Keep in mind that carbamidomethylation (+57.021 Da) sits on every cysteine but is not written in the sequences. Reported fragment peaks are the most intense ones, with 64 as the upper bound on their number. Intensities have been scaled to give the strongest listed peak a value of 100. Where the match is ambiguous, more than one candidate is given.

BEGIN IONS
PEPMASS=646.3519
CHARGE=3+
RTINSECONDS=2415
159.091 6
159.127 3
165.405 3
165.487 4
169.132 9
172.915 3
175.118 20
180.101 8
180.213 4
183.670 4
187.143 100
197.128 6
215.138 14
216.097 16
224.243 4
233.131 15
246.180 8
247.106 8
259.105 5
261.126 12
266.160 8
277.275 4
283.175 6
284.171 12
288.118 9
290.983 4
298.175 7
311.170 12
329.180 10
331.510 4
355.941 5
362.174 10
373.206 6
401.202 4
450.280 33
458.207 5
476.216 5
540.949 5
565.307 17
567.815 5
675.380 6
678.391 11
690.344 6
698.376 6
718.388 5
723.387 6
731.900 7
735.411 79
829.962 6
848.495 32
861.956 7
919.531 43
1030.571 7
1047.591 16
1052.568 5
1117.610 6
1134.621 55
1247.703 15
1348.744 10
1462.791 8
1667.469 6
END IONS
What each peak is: y1 = 175.118, y3 = 450.280, y4 = 565.307, y5 = 678.391, y6 = 735.411, y7 = 848.495, y8 = 919.531, y9 = 1047.591, y10 = 1134.621, y10++ = 567.815, y11 = 1247.703, y12 = 1348.744, y13 = 1462.791, y13++ = 731.900, y15++ = 861.956, b2 = 215.138, b3 = 362.174, b6 = 690.344, y6-NH3 = 718.388, y9-NH3 = 1030.571, y13-NH3++ = 723.387, y15-CH4SO++ = 829.962, b2-H2O = 197.128, b3-CH4SO = 298.175, a2 = 187.143, internal-NT = 216.097, internal-LM(+15.99)-CO = 233.131, internal-LM(+15.99) = 261.126, internal-INT-H2O = 311.170, internal-INT = 329.180, internal-M(+15.99)INT = 476.216
Proposed peptide: TLM(+15.99)INTLSQALGLDFKR - very high, 99%
Modified residues: oxidation on M3
Elemental formula: C85H145N23O26S
Theoretical neutral mass: 1936.0452 Da
Mass error: -5.8 ppm
Matched intensity: 78%

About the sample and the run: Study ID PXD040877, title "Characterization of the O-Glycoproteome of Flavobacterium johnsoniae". Material from Flavobacterium johnsoniae UW101 was analysed. The sample: strain: UW101; material: soluble fraction; extract: SDS-PAGE gel bands, trypsin digest. Proteins were digested with trypsin. Which instrument? Orbitrap Fusion Lumos.